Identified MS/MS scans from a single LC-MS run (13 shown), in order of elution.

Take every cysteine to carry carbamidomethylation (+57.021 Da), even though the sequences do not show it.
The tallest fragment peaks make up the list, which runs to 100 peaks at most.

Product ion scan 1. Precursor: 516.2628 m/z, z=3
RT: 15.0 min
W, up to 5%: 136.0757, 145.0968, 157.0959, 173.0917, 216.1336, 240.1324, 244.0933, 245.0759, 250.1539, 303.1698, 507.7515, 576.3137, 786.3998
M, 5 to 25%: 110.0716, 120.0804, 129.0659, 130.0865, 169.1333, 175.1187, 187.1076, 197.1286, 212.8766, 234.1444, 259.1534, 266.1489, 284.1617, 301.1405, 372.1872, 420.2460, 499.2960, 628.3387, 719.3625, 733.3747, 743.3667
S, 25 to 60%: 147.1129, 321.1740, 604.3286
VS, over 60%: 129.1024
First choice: RKVDEDAESPVSSK (secure)
Calculated monoisotopic mass: 1545.7635 Da; Backbone bonds with an ion: 10 of 13; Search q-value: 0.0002; Order not shown by the fragments: R1-D4
Labelled peaks: 129.10 -> y1-H2O; 130.09 -> y1-NH3; 147.11 -> y1; 169.13 -> internal PV-CO; 187.11 -> internal VS; 197.13 -> internal PV; 216.13 -> y2-H2O; 234.14 -> y2; 245.08 -> internal DE; 250.15 -> b4 2+; 259.15 -> y5 2+; 266.15 -> internal SPV-H2O; 284.16 -> internal SPV; 303.17 -> y3-H2O; 321.17 -> y3; 372.19 -> b6 2+; 420.25 -> y4; 499.30 -> b4; 604.33 -> y6; 628.34 -> b5; 733.37 -> y7; 743.37 -> b6; 786.40 -> y8-H2O

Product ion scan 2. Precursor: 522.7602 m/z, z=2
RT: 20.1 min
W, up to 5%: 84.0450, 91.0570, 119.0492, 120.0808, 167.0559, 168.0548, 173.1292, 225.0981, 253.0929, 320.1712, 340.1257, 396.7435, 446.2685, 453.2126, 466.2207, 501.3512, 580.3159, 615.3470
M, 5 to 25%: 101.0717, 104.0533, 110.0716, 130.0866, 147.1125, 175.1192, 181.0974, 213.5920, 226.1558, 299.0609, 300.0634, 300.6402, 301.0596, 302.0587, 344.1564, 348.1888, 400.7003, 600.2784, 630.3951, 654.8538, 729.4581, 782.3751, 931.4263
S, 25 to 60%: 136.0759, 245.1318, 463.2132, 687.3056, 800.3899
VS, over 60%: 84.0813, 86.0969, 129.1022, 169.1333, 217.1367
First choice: LMLSHDGSGK (secure)
Calculated monoisotopic mass: 1043.5070 Da; Backbone bonds with an ion: 7 of 9; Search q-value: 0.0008; Order not shown by the fragments: G7-G9
Labelled peaks: 84.08 -> imm(K-NH3); 86.10 -> imm(L/I); 104.05 -> imm(M); 110.07 -> imm(H); 129.10 -> y1-H2O; 130.09 -> y1-NH3; 147.11 -> y1; 217.14 -> a2; 225.10 -> internal SH; 245.13 -> b2; 253.09 -> internal HD; 300.64 -> y6 2+; 340.13 -> internal SHD; 344.16 -> y7 2+; 348.19 -> y4; 400.70 -> y8 2+; 453.21 -> internal LSHD; 463.21 -> y5; 466.22 -> y9 2+; 600.28 -> y6; 687.31 -> y7; 782.38 -> y8-H2O; 800.39 -> y8; 931.43 -> y9

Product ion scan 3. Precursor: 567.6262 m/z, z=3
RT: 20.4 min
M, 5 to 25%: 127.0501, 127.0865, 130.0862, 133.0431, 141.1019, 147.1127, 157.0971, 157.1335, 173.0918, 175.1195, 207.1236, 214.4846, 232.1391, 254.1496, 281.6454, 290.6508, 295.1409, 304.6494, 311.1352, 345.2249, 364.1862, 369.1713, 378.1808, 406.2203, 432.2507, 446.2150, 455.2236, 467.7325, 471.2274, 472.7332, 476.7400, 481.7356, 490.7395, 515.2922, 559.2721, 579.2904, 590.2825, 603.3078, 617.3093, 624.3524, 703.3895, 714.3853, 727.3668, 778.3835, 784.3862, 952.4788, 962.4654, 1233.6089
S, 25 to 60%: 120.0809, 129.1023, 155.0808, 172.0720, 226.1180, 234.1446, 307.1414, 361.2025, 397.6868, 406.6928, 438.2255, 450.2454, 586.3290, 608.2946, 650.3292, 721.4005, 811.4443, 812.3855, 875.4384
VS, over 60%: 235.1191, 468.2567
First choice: EANRHFGPAPGVPHSK (secure)
Calculated monoisotopic mass: 1699.8543 Da; Backbone bonds with an ion: 10 of 15; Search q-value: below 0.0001; Order not shown by the fragments: E1-R4, G11-V12, P13-H14
Labelled peaks: 120.08 -> imm(F); 127.09 -> internal GP-CO; 129.10 -> y1-H2O; 130.09 -> y1-NH3; 147.11 -> y1; 155.08 -> internal GP; 157.10 -> internal GV; 173.09 -> a2; 207.12 -> internal PH-CO; 226.12 -> y4-NH3 2+; 234.14 -> y2; 235.12 -> internal PH; 254.15 -> internal PGV; 304.65 -> b5 2+; 361.20 -> y7 2+; 369.17 -> b6-H2O 2+; 378.18 -> b6 2+; 397.69 -> b7-H2O 2+; 406.69 -> b7 2+; 446.22 -> b8-H2O 2+; 450.25 -> y4-H2O; 455.22 -> b8 2+; 468.26 -> y4; 471.23 -> b4; 481.74 -> b9-H2O 2+; 490.74 -> b9 2+; 590.28 -> b5-H2O; 608.29 -> b5; 617.31 -> b12 2+; 624.35 -> y6; 703.39 -> y7-H2O; 721.40 -> y7; 784.39 -> a7; 812.39 -> b7; 962.47 -> b9-H2O; 1233.61 -> b12

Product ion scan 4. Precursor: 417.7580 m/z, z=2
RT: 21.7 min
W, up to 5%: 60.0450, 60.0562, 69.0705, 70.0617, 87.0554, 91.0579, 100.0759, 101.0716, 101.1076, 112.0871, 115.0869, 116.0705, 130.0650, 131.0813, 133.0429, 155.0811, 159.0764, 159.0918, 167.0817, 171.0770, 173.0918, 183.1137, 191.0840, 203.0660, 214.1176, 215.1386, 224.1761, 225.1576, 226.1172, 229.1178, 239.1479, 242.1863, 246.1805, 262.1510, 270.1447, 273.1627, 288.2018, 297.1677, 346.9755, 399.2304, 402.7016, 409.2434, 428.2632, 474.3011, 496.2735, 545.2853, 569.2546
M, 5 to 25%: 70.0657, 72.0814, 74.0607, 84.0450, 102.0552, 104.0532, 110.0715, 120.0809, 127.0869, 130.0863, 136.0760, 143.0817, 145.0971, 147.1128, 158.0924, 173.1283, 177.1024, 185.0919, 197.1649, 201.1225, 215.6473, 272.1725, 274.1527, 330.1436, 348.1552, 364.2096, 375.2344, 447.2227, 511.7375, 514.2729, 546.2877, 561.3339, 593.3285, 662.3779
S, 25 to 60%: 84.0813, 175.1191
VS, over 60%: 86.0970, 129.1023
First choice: KIPSYVK (probable)
Calculated monoisotopic mass: 833.5011 Da; Backbone bonds with an ion: 5 of 6; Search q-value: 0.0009; Order not shown by the fragments: K1-I2
Labelled peaks: 60.05 -> imm(S); 70.07 -> imm(P); 72.08 -> imm(V); 84.08 -> imm(K-NH3); 86.10 -> imm(L/I); 101.11 -> a1; 129.10 -> y1-H2O; 130.09 -> y1-NH3; 136.08 -> imm(Y); 147.11 -> y1; 224.18 -> b2-H2O; 225.16 -> b2-NH3; 242.19 -> b2; 246.18 -> y2; 297.17 -> y5 2+; 330.14 -> internal PSY-H2O; 348.16 -> internal PSY; 409.24 -> y3; 447.22 -> internal PSYV; 496.27 -> y4; 593.33 -> y5

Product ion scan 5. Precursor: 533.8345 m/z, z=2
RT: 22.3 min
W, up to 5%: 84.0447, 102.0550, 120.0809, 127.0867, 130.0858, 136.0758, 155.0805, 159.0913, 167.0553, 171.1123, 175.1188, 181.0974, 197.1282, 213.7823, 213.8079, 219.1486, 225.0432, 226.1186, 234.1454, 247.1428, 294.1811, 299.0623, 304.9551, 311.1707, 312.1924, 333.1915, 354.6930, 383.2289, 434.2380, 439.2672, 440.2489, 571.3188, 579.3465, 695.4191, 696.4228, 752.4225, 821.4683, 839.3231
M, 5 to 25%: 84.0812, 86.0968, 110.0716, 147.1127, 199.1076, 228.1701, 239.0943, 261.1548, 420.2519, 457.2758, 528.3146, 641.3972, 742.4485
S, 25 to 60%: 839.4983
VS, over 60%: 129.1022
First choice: VKPTIAPVNK (secure)
Calculated monoisotopic mass: 1065.6546 Da; Backbone bonds with an ion: 7 of 9; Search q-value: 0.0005; Order not shown by the fragments: V1-K2, P7-V8
Labelled peaks: 84.08 -> imm(K-NH3); 86.10 -> imm(L/I); 129.10 -> y1-H2O; 130.09 -> y1-NH3; 147.11 -> y1; 228.17 -> b2; 261.15 -> y2; 294.18 -> internal PTI-H2O; 311.17 -> internal PVN; 312.19 -> internal PTI; 383.23 -> internal PTIA; 420.25 -> y8 2+; 439.27 -> y4-H2O; 440.25 -> y4-NH3; 457.28 -> y4; 528.31 -> y5; 579.35 -> internal PTIAPV; 641.40 -> y6; 742.45 -> y7; 839.50 -> y8

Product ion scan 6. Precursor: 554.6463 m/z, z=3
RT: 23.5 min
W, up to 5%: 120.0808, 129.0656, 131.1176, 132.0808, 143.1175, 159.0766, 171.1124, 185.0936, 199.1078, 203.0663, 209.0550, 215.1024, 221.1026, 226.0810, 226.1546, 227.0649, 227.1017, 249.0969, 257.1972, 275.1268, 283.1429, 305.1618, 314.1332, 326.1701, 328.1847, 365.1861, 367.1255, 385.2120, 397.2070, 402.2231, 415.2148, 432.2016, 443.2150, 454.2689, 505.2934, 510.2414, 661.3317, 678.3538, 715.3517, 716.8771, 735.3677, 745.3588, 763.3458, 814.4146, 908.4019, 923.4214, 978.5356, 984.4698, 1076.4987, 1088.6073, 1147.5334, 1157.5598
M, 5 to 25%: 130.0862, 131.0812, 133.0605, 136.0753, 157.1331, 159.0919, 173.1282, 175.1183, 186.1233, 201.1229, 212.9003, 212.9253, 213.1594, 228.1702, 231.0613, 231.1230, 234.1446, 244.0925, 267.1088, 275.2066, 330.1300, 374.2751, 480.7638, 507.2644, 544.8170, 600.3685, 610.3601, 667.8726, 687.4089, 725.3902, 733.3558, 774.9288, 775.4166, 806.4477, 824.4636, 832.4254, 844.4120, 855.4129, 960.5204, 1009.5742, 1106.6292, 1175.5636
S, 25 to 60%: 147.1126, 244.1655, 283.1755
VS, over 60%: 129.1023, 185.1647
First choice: LVDDLPGKHSPEVKK (secure)
Calculated monoisotopic mass: 1660.9148 Da; Backbone bonds with an ion: 12 of 14; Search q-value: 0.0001; Order not shown by the fragments: G7-K8, P11-E12
Labelled peaks: 129.10 -> y1-H2O; 130.09 -> y1-NH3; 147.11 -> y1; 185.16 -> a2; 213.16 -> b2; 257.20 -> y2-H2O; 275.21 -> y2; 283.18 -> internal PGK; 314.13 -> internal SPE; 326.17 -> internal DLP; 328.18 -> b3; 330.13 -> internal VDD; 374.28 -> y3; 415.21 -> a4; 443.22 -> b4; 454.27 -> internal PEVK; 505.29 -> y9 2+; 507.26 -> internal PGKHS; 544.82 -> y10-H2O 2+; 600.37 -> y5; 610.36 -> y11 2+; 667.87 -> y12 2+; 687.41 -> y6; 716.88 -> y13-NH3 2+; 725.39 -> y13 2+; 774.93 -> y14 2+; 806.45 -> y7-H2O; 824.46 -> y7; 1009.57 -> y9; 1088.61 -> y10-H2O; 1106.63 -> y10

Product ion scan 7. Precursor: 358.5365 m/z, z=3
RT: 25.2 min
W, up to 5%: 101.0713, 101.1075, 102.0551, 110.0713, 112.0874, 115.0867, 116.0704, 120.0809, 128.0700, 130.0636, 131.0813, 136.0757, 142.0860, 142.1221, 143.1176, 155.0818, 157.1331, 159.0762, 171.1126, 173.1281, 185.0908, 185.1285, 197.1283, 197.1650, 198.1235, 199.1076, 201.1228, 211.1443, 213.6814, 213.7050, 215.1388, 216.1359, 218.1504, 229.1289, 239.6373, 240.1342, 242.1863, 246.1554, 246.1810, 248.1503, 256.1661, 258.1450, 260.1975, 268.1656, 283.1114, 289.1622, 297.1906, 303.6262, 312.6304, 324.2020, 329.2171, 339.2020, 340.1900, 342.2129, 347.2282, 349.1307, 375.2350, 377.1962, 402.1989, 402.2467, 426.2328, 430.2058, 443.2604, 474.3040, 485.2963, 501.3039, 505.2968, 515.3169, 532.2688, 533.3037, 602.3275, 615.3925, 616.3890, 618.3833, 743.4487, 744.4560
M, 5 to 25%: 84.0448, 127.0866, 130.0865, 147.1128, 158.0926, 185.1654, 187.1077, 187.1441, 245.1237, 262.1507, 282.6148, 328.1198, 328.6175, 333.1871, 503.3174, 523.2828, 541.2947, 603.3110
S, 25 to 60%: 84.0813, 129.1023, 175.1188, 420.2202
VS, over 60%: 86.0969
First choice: KLDPSLSASR (secure)
Calculated monoisotopic mass: 1072.5877 Da; Backbone bonds with an ion: 6 of 9; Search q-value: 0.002; Order not shown by the fragments: K1-L2, D3-S5
Labelled peaks: 84.08 -> imm(K-NH3); 86.10 -> imm(L/I); 101.11 -> a1; 112.09 -> imm(R-NH3); 131.08 -> internal SA-CO; 158.09 -> y1-NH3; 159.08 -> internal SA; 173.13 -> internal SL-CO; 175.12 -> y1; 185.09 -> internal PS; 201.12 -> internal SL; 242.19 -> b2; 245.12 -> y2-NH3; 262.15 -> y2; 329.22 -> a3; 333.19 -> y3; 339.20 -> b3-H2O; 340.19 -> b3-NH3; 420.22 -> y4; 523.28 -> b5-H2O; 533.30 -> y5; 541.29 -> b5; 602.33 -> y6-H2O; 603.31 -> y6-NH3

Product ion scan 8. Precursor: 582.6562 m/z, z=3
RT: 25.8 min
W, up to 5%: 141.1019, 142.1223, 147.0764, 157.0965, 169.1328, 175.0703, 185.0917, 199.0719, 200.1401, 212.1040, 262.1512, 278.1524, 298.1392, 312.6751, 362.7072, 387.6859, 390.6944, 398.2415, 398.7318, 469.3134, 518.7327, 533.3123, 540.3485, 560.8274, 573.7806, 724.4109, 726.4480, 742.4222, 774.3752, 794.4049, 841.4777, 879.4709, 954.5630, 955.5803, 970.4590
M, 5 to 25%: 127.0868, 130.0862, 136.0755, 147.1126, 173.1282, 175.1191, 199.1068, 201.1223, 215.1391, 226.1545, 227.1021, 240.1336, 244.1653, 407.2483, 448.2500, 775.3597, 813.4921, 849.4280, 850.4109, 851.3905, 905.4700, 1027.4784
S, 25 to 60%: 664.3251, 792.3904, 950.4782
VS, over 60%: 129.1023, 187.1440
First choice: KRVEQTVLQSESVSR (secure)
Calculated monoisotopic mass: 1744.9432 Da; Backbone bonds with an ion: 7 of 14; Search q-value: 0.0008; Order not shown by the fragments: K1-T6, S10-E11, S12-V13
Labelled peaks: 175.12 -> y1; 262.15 -> y2; 312.68 -> b5-NH3 2+; 362.71 -> b6-H2O 2+; 387.69 -> y7-H2O 2+; 448.25 -> y4; 533.31 -> b9-NH3 2+; 664.33 -> y6; 724.41 -> b6-H2O; 742.42 -> b6; 774.38 -> y7-H2O; 775.36 -> y7-NH3; 792.39 -> y7; 813.49 -> a7; 841.48 -> b7; 905.47 -> y8; 954.56 -> b8

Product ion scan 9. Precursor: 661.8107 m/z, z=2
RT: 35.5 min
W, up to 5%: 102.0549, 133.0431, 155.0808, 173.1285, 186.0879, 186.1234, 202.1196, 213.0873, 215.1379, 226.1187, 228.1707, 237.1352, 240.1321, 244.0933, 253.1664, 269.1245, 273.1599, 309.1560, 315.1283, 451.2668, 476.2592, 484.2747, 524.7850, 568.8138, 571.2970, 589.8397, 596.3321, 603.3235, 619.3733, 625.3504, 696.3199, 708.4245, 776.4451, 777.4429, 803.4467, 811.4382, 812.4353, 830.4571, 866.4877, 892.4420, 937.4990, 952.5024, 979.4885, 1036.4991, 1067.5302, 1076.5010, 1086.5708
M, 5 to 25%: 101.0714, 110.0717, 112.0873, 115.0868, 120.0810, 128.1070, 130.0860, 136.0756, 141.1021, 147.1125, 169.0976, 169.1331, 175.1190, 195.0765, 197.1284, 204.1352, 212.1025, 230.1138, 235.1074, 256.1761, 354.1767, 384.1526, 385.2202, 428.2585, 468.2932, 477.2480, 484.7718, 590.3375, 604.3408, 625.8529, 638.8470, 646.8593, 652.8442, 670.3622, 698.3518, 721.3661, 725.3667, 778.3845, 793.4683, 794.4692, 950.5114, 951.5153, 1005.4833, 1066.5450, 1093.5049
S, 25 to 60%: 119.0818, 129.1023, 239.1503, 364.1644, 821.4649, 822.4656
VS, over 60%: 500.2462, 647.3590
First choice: TQGGSNGPFLCGK (secure)
Calculated monoisotopic mass: 1321.6085 Da; Backbone bonds with an ion: 9 of 12; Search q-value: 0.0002; Order not shown by the fragments: T1-Q2, G4-S5, P8-F9
Labelled peaks: 101.07 -> imm(Q); 120.08 -> imm(F); 129.10 -> y1-H2O; 130.09 -> y1-NH3; 133.04 -> imm(C(cam)); 147.11 -> y1; 186.12 -> y2-H2O; 202.12 -> a2; 204.14 -> y2; 212.10 -> b2-H2O; 213.09 -> b2-NH3; 230.11 -> b2; 269.12 -> b3-H2O; 364.16 -> y3; 477.25 -> y4; 721.37 -> y6; 778.38 -> y7; 892.44 -> y8; 1036.50 -> y10; 1076.50 -> y11-NH3; 1093.50 -> y11

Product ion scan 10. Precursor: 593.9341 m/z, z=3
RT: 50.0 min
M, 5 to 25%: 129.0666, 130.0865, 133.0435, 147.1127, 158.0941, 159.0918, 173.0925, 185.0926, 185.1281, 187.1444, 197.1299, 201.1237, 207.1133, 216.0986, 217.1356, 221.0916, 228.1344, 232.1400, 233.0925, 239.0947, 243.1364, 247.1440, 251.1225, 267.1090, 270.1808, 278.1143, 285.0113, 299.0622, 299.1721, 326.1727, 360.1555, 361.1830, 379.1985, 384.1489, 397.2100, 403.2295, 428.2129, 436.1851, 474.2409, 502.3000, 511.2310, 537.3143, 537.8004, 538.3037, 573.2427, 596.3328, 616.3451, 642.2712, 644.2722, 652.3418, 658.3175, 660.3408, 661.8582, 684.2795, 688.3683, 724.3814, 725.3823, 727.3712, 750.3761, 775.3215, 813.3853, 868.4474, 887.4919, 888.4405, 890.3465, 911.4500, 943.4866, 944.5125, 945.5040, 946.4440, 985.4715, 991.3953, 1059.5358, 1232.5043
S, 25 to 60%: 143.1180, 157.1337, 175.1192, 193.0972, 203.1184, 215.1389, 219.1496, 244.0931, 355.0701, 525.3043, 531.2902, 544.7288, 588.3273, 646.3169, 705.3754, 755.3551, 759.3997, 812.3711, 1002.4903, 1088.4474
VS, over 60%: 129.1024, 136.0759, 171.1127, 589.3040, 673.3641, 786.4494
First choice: AVVFMGSPTDMAHCEK (secure)
Calculated monoisotopic mass: 1778.7790 Da; Backbone bonds with an ion: 10 of 15; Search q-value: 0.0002; Order not shown by the fragments: A1-V2, F4-M5, G6-S7, M11-A12, C14-E15
Labelled peaks: 129.10 -> y1-H2O; 130.09 -> y1-NH3; 133.04 -> imm(C(cam)); 143.12 -> a2; 147.11 -> y1; 171.11 -> b2; 270.18 -> b3; 436.19 -> y3; 544.73 -> y9 2+; 573.24 -> y4; 775.32 -> y6; 890.35 -> y7; 991.40 -> y8; 1088.45 -> y9; 1232.50 -> y11

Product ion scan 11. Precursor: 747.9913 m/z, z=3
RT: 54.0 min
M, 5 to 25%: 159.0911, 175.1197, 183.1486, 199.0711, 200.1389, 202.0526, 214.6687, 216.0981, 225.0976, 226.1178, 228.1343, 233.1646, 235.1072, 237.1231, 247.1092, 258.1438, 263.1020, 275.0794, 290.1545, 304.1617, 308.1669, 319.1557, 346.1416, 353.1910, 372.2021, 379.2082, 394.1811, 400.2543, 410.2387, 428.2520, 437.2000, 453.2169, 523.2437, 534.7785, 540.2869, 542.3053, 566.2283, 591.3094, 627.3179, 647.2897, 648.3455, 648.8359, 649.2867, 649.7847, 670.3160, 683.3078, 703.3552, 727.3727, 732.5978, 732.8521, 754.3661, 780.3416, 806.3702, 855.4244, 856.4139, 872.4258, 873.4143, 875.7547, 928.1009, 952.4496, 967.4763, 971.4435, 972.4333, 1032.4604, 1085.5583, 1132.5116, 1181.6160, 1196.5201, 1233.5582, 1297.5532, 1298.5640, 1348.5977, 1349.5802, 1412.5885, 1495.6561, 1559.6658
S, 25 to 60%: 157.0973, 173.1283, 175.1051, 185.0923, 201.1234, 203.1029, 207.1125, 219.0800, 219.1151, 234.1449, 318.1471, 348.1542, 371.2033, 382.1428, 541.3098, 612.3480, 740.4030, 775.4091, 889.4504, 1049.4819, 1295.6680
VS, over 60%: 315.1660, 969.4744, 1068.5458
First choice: TTYAM[Oxidation]VFDTM[Oxidation]CNYAGLHSK (secure)
Calculated monoisotopic mass: 2240.9541 Da; Backbone bonds with an ion: 13 of 18; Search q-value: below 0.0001; Order not shown by the fragments: Y3-A4, M5-V6, G15-L16, S18-K19
Labelled peaks: 175.11 -> a2; 185.09 -> b2-H2O; 203.10 -> b2; 234.14 -> y2; 318.15 -> internal AM[Oxidation]V; 348.15 -> b3-H2O; 353.19 -> y3-H2O; 371.20 -> y3; 379.21 -> internal AGLH; 382.14 -> internal YAM[Oxidation]; 394.18 -> internal M[Oxidation]VF; 437.20 -> b4; 541.31 -> y5; 566.23 -> b5-H2O; 612.35 -> y6; 649.29 -> y11 2+; 649.78 -> y11 2+ isotope; 683.31 -> b6; 775.41 -> y7; 780.34 -> y13 2+; 872.43 -> y8-NH3; 889.45 -> y8; 1032.46 -> y9-NH3; 1049.48 -> y9; 1196.52 -> y10; 1348.60 -> y12-CH4SO; 1412.59 -> y12; 1495.66 -> y13-CH4SO; 1559.67 -> y13

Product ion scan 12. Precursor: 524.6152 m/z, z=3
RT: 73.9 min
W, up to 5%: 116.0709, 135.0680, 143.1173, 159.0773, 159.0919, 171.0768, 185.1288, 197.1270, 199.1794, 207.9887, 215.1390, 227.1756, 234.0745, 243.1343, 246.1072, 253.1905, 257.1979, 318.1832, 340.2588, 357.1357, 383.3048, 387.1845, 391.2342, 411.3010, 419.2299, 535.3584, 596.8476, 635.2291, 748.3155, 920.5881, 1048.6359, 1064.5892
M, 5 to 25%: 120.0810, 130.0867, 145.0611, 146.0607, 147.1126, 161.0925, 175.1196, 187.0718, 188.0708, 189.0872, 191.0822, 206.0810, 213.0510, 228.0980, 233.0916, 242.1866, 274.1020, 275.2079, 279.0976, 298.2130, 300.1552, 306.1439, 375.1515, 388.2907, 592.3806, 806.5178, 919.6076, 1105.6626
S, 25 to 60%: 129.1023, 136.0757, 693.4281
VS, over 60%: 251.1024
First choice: DYTSGELLTGFLKK (secure)
Calculated monoisotopic mass: 1570.8243 Da; Backbone bonds with an ion: 12 of 13; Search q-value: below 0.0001; Order not shown by the fragments: D1-Y2
Labelled peaks: 120.08 -> imm(F); 129.10 -> y1-H2O; 130.09 -> y1-NH3; 136.08 -> imm(Y); 145.06 -> internal SG; 147.11 -> y1; 159.08 -> internal TG; 161.09 -> internal TS-CO; 171.08 -> internal TS-H2O; 187.07 -> internal GE; 189.09 -> internal TS; 197.13 -> internal LT-H2O; 199.18 -> internal LL-CO; 215.14 -> internal LT; 227.18 -> internal LL; 228.10 -> internal TSG-H2O; 242.19 -> internal LK; 243.13 -> internal EL; 246.11 -> internal TSG; 251.10 -> a2; 257.20 -> y2-H2O; 274.10 -> internal SGE; 275.21 -> y2; 279.10 -> b2; 300.16 -> internal GEL; 306.14 -> internal TGF; 318.18 -> internal GFL; 375.15 -> internal TSGE; 387.18 -> internal SGEL; 388.29 -> y3; 419.23 -> internal LTGF; 535.36 -> y4; 592.38 -> y5; 596.85 -> y11 2+; 635.23 -> b6-H2O; 693.43 -> y6; 748.32 -> b7-H2O; 806.52 -> y7; 919.61 -> y8; 1048.64 -> y9; 1105.66 -> y10

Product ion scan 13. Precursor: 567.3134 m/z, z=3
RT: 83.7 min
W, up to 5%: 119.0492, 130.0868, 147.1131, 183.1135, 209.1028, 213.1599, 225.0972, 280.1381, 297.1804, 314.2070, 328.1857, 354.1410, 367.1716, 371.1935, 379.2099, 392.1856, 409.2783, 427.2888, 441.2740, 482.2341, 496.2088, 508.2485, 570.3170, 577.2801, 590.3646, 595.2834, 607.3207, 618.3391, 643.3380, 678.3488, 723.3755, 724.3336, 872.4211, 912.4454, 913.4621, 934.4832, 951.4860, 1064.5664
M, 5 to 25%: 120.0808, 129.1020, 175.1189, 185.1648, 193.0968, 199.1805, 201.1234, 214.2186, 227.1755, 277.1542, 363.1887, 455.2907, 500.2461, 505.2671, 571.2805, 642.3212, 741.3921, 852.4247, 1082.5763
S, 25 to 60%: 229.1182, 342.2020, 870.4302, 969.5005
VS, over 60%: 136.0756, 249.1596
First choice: YILDLLVEVAAHSEK (secure)
Calculated monoisotopic mass: 1698.9192 Da; Backbone bonds with an ion: 11 of 14; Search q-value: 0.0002; Order not shown by the fragments: Y1-I2, L3-D4, S13-E14
Labelled peaks: 129.10 -> y1-H2O; 130.09 -> y1-NH3; 136.08 -> imm(Y); 147.11 -> y1; 185.16 -> internal LV-CO; 199.18 -> internal IL-CO; 201.12 -> internal LD-CO; 209.10 -> internal AH; 213.16 -> internal LV; 225.10 -> internal HS; 227.18 -> internal IL; 229.12 -> internal LD; 249.16 -> a2; 277.15 -> b2; 280.14 -> internal AAH; 328.19 -> internal VEV; 342.20 -> internal ILD; 354.14 -> internal HSE; 363.19 -> y3; 367.17 -> internal AAHS; 371.19 -> y7 2+; 379.21 -> internal VAAH; 441.27 -> internal DLLV; 482.23 -> y4-H2O; 500.25 -> y4; 505.27 -> b4; 571.28 -> y5; 618.34 -> b5; 642.32 -> y6; 723.38 -> y7-H2O; 741.39 -> y7; 852.42 -> y8-H2O; 870.43 -> y8; 951.49 -> y9-H2O; 969.50 -> y9; 1064.57 -> y10-H2O; 1082.58 -> y10

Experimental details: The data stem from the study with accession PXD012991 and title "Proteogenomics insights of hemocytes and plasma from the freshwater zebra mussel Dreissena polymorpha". Material from Dreissena polymorpha was analysed. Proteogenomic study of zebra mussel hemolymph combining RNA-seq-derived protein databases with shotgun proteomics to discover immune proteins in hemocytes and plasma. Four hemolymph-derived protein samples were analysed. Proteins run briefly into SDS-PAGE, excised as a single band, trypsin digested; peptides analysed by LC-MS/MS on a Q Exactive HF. Digested with trypsin.